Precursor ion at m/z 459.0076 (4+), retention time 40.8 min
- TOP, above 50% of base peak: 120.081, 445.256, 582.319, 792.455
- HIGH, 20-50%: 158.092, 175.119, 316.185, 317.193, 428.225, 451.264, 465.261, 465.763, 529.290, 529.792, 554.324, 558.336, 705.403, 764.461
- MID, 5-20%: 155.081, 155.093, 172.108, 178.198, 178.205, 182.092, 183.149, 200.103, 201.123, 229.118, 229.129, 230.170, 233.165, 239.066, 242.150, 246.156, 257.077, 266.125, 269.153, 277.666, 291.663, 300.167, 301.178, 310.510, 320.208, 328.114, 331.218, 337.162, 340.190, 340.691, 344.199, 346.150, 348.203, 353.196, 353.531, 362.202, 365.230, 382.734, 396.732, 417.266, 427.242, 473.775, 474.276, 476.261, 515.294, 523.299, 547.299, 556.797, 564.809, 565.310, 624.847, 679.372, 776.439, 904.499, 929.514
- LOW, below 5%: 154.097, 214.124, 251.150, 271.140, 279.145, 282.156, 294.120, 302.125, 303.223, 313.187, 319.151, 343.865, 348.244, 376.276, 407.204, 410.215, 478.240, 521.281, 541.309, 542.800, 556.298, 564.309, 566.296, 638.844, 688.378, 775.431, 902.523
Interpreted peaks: 120.081 -> F immonium; 158.092 -> y1-17; 172.108 -> internal QA-28; 175.119 -> y1; 200.103 -> internal QA; 229.129 -> y2-17; 230.170 -> intact tag; 242.150 -> internal LQ; 246.156 -> y2; 251.150 -> internal LH; 266.125 -> internal HQ; 271.140 -> internal QAA; 291.663 -> b3(2+); 300.167 -> y3-17; 303.223 -> a1; 310.510 -> b6(3+); 313.187 -> internal LQA; 317.193 -> y3; 331.218 -> b1; 337.162 -> internal HQA; 340.190 -> b4(2+); 348.203 -> internal HPL; 353.196 -> b7(3+); 353.531 -> b7(3+) M+1; 396.732 -> b5(2+); 417.266 -> a2; 427.242 -> y4-18; 428.225 -> y4-17; 445.256 -> b2; 465.261 -> b6(2+); 465.763 -> b6(2+) M+1; 476.261 -> internal PLHQ; 521.281 -> y9(2+); 529.290 -> b7(2+); 529.792 -> b7(2+) M+1; 541.309 -> y5-17; 547.299 -> internal PLHQA; 554.324 -> a3; 556.298 -> b8-17(2+); 556.797 -> b8-17(2+) M+1; 558.336 -> y5; 564.309 -> b3-18; 564.809 -> b8(2+); 565.310 -> b8(2+) M+1; 582.319 -> b3; 679.372 -> b4; 688.378 -> y6-17; 705.403 -> y6; 764.461 -> a5; 775.431 -> b5-17; 776.439 -> y7; 792.455 -> b5; 904.499 -> y8; 929.514 -> b6
Best hit: [+229.1629]-TNHPLHQAFLQAAR
Certainty: 99%
Chemical formula: C79[13C]4H130N25[15N]O21; Calculated monoisotopic mass: 1832.0008 Da; Error: +0.2 ppm; Bond coverage: 12 of 13; Neutral mass: 1832.001 Da; Residues the ladder does not order: L10-Q11

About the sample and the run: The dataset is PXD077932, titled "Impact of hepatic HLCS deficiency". The sample was prepared from Mus musculus. Conditions of this sample: run type: fraction series; material: liver; genotype: Hlcs floxed; time: 24 h fasted; tmt mix: eGFP-injected control and iCre-injected Hlcs liver knockout; fraction: 8. Digestion: trypsin. Fragmentation: HCD; instrument: Orbitrap Fusion Lumos.